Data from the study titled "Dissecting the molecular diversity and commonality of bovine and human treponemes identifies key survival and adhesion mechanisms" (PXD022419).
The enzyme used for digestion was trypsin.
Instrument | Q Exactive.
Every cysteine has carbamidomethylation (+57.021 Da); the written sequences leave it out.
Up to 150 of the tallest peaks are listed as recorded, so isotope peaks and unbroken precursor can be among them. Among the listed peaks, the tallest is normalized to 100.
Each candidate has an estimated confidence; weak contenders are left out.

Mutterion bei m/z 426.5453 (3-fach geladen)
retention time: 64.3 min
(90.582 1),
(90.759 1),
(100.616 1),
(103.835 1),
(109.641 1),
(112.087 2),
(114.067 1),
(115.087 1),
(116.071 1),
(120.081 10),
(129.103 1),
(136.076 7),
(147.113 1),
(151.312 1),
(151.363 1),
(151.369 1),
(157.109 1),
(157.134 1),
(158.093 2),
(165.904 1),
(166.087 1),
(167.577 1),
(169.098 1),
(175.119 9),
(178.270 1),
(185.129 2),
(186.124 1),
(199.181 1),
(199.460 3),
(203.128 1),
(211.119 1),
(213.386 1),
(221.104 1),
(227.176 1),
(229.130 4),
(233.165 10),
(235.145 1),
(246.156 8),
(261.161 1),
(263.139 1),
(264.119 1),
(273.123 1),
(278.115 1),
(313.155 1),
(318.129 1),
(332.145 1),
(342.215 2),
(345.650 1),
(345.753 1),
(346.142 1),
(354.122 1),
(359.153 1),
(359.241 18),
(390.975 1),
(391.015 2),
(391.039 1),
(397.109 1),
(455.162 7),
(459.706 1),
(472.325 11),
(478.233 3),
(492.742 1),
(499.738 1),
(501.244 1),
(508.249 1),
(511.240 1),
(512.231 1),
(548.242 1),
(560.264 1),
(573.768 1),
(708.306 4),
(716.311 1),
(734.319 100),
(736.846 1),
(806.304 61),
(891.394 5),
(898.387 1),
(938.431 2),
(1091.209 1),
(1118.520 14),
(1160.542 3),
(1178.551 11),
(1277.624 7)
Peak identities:
mz,ion
112.087,imm(R-NH3)
136.076,imm(Y)
157.109,y1-H2O
157.134,int(IA-CO)
158.093,y1-NH3
175.119,y1
185.129,int(IA)
199.181,int(II-CO)
227.176,int(II)
229.130,y2-NH3
235.145,a2
246.156,y2
263.139,b2
278.115,int(YN)
313.155,y5++
342.215,y3-NH3
359.241,y3
472.325,y4
499.738,y8-NH3++
508.249,y8++
806.304,b6
1160.542,y9-H2O
1178.551,y9
1277.624,p
Leading candidate: VYNIYDIIAR and a calcium ion in place of two protons (+37.947 Da), position not fixed by the fragments (90%)